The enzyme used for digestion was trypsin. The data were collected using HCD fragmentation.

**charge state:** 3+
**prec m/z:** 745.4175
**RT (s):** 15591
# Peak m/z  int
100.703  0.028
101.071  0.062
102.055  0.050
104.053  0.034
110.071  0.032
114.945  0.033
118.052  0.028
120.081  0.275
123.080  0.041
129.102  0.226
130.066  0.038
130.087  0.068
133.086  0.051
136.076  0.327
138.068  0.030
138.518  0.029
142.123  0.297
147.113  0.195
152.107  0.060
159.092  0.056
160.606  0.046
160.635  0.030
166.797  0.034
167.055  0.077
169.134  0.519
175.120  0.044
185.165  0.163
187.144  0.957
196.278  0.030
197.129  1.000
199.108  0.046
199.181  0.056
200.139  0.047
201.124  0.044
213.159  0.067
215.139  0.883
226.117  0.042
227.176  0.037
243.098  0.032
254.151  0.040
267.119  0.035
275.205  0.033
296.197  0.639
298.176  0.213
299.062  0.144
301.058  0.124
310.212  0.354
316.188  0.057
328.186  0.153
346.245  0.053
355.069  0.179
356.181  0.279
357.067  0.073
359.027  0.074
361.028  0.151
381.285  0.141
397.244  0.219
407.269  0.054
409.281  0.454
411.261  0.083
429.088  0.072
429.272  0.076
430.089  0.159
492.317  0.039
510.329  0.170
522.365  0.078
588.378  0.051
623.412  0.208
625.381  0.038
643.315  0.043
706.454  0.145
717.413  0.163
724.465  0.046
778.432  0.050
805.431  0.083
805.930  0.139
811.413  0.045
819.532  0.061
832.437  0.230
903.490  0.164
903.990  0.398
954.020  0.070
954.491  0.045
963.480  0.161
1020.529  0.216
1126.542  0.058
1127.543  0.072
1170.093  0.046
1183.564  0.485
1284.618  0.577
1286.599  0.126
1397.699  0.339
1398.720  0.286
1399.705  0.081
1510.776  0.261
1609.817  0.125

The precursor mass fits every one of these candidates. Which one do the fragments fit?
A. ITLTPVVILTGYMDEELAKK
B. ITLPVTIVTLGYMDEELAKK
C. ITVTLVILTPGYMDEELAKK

Selected: A, ITLTPVVILTGYMDEELAKK.

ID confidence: almost certain
Peak assignments: {"147.113": "y1 +K", "275.205": "y2 +K", "346.245": "y3 +A", "588.378": "y5 +EL", "717.413": "y6 +E", "832.437": "y7 +D", "963.480": "y8 +M", "1126.542": "y9 +Y", "1183.564": "y10 +G", "1284.618": "y11 +T", "1397.699": "y12 +L", "1510.776": "y13 +I", "805.431": "y14++ +V", "903.490": "y16++ +PV", "954.020": "y17++ +T", "215.139": "b2 +IT", "429.272": "b4 +LT", "625.381": "b6 +PV", "724.465": "b7 +V", "129.102": "y1-H2O", "130.087": "y1-NH3", "197.129": "b2-H2O", "310.212": "b3-H2O", "411.261": "b4-H2O", "706.454": "b7-H2O", "819.532": "b8-H2O", "187.144": "a2", "185.165": "int VI-CO", "199.108": "int TP", "199.181": "int IL-CO", "200.139": "int AK", "213.159": "int VI", "227.176": "int IL", "296.197": "int PVV", "298.176": "int TPV", "316.188": "int TLT", "397.244": "int TPVV", "409.281": "int PVVI", "522.365": "int PVVIL", "623.412": "int PVVILT", "102.055": "imm. E", "104.053": "imm. M", "136.076": "imm. Y", "805.930": "y14++ 13C", "1127.543": "y9 13C"}